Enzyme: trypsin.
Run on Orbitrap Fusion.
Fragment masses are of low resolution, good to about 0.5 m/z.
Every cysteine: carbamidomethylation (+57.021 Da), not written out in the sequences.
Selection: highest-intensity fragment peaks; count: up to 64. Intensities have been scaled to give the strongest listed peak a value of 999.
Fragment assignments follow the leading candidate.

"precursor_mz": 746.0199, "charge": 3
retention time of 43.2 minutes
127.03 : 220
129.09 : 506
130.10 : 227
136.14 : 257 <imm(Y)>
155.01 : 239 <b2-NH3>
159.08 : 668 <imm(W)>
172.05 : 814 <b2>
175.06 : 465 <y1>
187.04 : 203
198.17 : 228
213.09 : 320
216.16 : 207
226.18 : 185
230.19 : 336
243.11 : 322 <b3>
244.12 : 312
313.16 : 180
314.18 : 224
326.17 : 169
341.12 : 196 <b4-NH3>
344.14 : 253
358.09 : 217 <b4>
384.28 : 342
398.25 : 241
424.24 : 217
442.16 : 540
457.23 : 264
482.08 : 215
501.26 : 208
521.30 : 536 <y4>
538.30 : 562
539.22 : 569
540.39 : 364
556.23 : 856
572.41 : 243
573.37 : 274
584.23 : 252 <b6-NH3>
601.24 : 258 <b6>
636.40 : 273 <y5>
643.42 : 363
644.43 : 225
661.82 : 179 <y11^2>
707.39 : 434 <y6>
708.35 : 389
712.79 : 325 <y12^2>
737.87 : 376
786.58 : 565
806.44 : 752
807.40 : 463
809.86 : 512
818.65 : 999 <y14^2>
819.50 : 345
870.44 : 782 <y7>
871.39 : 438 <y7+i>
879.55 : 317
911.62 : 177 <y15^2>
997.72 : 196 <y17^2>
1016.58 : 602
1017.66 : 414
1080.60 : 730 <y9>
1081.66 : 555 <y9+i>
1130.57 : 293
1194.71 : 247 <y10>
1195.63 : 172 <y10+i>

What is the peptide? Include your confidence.
GNADGWPDTKNPLYADAM(+15.99)KR
Posterior probability: 0.99
Competing matches: none found